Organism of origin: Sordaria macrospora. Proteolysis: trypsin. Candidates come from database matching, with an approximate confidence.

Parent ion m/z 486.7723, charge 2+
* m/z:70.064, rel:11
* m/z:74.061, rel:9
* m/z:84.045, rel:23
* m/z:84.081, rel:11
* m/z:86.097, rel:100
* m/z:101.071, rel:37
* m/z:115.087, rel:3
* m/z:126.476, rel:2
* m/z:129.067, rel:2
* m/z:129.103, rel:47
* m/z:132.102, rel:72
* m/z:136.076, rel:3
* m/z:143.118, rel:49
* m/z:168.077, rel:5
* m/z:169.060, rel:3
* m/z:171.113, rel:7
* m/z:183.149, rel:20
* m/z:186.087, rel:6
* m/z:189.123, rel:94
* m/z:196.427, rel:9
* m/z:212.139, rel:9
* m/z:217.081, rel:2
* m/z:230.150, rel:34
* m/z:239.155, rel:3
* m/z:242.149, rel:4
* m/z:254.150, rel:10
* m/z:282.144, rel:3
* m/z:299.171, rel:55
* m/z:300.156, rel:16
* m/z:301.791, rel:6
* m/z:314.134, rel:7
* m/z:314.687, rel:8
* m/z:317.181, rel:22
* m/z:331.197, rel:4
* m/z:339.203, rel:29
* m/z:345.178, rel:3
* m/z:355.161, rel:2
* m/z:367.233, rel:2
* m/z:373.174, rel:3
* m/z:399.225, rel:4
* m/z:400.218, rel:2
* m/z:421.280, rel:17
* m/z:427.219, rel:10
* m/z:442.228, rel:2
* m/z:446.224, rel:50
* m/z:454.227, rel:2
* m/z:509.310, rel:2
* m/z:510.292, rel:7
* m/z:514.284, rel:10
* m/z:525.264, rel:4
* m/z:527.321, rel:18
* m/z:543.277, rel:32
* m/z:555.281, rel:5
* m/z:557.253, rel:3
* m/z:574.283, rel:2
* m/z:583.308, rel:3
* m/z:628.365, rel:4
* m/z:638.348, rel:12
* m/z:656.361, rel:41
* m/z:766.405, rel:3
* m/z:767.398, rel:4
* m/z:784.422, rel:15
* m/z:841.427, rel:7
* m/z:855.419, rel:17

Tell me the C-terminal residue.
It is leucine or isoleucine (L/I).

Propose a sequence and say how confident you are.
KEDLGIQGI
How sure: very strong, 99%
Alternatives: none

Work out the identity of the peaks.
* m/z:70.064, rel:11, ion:?
* m/z:74.061, rel:9, ion:?
* m/z:84.045, rel:23, ion:immonium E-H2O
* m/z:84.081, rel:11, ion:immonium K-NH3
* m/z:86.097, rel:100, ion:immonium L/I
* m/z:101.071, rel:37, ion:immonium Q
* m/z:115.087, rel:3, ion:?
* m/z:126.476, rel:2, ion:?
* m/z:129.067, rel:2, ion:?
* m/z:129.103, rel:47, ion:?
* m/z:132.102, rel:72, ion:y1
* m/z:136.076, rel:3, ion:?
* m/z:143.118, rel:49, ion:?
* m/z:168.077, rel:5, ion:?
* m/z:169.060, rel:3, ion:?
* m/z:171.113, rel:7, ion:y2-H2O
* m/z:183.149, rel:20, ion:?
* m/z:186.087, rel:6, ion:int QG
* m/z:189.123, rel:94, ion:y2
* m/z:196.427, rel:9, ion:?
* m/z:212.139, rel:9, ion:?
* m/z:217.081, rel:2, ion:?
* m/z:230.150, rel:34, ion:a2
* m/z:239.155, rel:3, ion:?
* m/z:242.149, rel:4, ion:int IQ
* m/z:254.150, rel:10, ion:?
* m/z:282.144, rel:3, ion:?
* m/z:299.171, rel:55, ion:y3-H2O
* m/z:300.156, rel:16, ion:y3-NH3
* m/z:301.791, rel:6, ion:?
* m/z:314.134, rel:7, ion:?
* m/z:314.687, rel:8, ion:?
* m/z:317.181, rel:22, ion:y3
* m/z:331.197, rel:4, ion:?
* m/z:339.203, rel:29, ion:?
* m/z:345.178, rel:3, ion:a3
* m/z:355.161, rel:2, ion:b3-H2O
* m/z:367.233, rel:2, ion:?
* m/z:373.174, rel:3, ion:b3
* m/z:399.225, rel:4, ion:int DLGI
* m/z:400.218, rel:2, ion:?
* m/z:421.280, rel:17, ion:?
* m/z:427.219, rel:10, ion:?
* m/z:442.228, rel:2, ion:?
* m/z:446.224, rel:50, ion:?
* m/z:454.227, rel:2, ion:?
* m/z:509.310, rel:2, ion:?
* m/z:510.292, rel:7, ion:?
* m/z:514.284, rel:10, ion:?
* m/z:525.264, rel:4, ion:b5-H2O
* m/z:527.321, rel:18, ion:?
* m/z:543.277, rel:32, ion:b5
* m/z:555.281, rel:5, ion:?
* m/z:557.253, rel:3, ion:?
* m/z:574.283, rel:2, ion:?
* m/z:583.308, rel:3, ion:?
* m/z:628.365, rel:4, ion:a6
* m/z:638.348, rel:12, ion:b6-H2O
* m/z:656.361, rel:41, ion:b6
* m/z:766.405, rel:3, ion:b7-H2O
* m/z:767.398, rel:4, ion:b7-NH3
* m/z:784.422, rel:15, ion:b7
* m/z:841.427, rel:7, ion:?
* m/z:855.419, rel:17, ion:?

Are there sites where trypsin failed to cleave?
The sequence shows 1: after K1.

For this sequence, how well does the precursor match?
A theoretical m/z of 486.7717 puts the error at +1.3 ppm.